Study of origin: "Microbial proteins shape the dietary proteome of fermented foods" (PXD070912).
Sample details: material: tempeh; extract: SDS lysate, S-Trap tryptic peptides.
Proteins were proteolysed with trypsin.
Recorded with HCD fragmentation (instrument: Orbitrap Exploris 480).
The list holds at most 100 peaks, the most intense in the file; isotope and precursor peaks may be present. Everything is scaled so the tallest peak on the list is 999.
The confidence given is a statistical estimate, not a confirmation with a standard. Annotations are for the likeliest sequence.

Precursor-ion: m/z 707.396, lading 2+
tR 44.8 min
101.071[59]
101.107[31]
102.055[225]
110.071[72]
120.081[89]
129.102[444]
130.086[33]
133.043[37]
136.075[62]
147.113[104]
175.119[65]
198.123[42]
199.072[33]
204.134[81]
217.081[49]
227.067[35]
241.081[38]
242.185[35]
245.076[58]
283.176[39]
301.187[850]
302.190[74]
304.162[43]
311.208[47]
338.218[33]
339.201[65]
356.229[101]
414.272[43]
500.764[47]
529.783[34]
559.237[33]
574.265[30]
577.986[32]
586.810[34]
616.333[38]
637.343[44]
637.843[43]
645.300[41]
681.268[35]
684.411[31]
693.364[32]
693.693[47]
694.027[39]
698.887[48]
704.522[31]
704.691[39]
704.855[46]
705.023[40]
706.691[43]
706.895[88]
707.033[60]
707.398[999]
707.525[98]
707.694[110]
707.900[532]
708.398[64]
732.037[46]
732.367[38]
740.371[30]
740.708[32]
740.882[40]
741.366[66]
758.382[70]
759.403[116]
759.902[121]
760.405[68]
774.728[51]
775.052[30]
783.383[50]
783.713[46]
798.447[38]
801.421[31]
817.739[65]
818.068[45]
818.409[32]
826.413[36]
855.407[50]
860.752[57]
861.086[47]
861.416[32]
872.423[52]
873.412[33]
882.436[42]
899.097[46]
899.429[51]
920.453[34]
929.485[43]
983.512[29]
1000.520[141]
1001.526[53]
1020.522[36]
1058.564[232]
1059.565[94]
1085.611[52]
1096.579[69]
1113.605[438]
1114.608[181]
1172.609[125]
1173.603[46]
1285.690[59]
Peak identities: 707.398 [p 2+] | 301.187 [y3] | 707.900 [p 2+ isotope] | 129.102 [y1-H2O] | 1113.605 [b10] | 1058.564 [y10] | 1114.608 [b10 isotope] | 1000.520 [b9] | 1172.609 [y11] | 147.113 [y1] | 356.229 [b3] | 1059.565 [y10 isotope] | 204.134 [y2] | 302.190 [y3 isotope] | 1096.579 [b10-NH3] | 339.201 [b3-NH3] | 708.398 [p 2+ 2nd isotope] | 136.075 [immonium Y] | 101.071 [immonium Q] | 1285.690 [y12] | 1001.526 [b9 isotope] | 1085.611 [a10] | 698.887 [p-NH3 2+] | 500.764 [b9 2+] | 1173.603 [y11 isotope] | 414.272 [y4] | 929.485 [b8] | 645.300 [int PYNAQA] | 283.176 [y3-H2O] | 798.447 [y8] | 242.185 [b2] | 529.783 [y10 2+] | 586.810 [y11 2+] | 338.218 [b3-H2O] | 130.086 [y1-NH3] | 801.421 [b7] | 101.107 [a1] | 684.411 [y7] | 574.265 [int PYNAQ]
Top hit: KLNPYNAQALPGK (very high, 99%)
Elemental formula: C64H104N18O18
Intensity explained: 63%
Observed mass: 1412.777 Da
Order not shown by the fragments: P4-Y5